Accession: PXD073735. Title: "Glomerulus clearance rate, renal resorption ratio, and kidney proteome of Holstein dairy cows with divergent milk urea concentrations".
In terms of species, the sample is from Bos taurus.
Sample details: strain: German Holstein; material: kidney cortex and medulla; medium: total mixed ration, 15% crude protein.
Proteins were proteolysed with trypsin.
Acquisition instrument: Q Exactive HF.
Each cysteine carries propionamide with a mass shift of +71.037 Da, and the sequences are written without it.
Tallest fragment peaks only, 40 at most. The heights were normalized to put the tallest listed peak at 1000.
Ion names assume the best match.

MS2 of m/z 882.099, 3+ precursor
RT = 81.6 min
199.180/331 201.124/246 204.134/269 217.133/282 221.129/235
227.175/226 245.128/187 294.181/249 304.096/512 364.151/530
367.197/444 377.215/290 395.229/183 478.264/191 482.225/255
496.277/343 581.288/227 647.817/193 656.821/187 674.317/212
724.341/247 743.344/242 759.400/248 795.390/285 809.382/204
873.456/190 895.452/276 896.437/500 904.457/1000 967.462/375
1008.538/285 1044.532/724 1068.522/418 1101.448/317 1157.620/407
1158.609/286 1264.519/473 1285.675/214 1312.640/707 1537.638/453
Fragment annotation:
- y2, 204.134
- y3, 367.197
- y4, 482.225
- y5, 581.288
- y6, 724.341
- y7, 795.390
- y8, 896.437
- y9, 967.462
- y10, 1068.522
- y12, 1312.640
- y12(2+), 656.821
- y17(2+), 904.457
- b3, 304.096
- b7, 674.317
- y12-18(2+), 647.817
- y17-18(2+), 895.452
- internal-LS, 201.124
- internal-PF-28, 217.133
- internal-PF, 245.128
- internal-PPV, 294.181
- internal-PPVT, 395.229
- internal-PPVTT, 496.277
Candidate: GMDLSGIYPPVTTPFTATAE(+14.02)VDYGK, 0.90
Elemental formula: C120H182N26O39S; Calculated mass: 2643.2778 Da; Backbone bonds with an ion: 13 of 24; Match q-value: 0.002; Protein: 4-hydroxy-2-oxoglutarate aldolase, mitochondrial (HOGA1, Q0P5I5); Position in protein: 32-56; Protein's organism: Bos taurus; Observed mass: 2643.275 Da; Residues the ladder does not order: G1-D3, L4-I7, P9-T13, P14-F15, G24-K25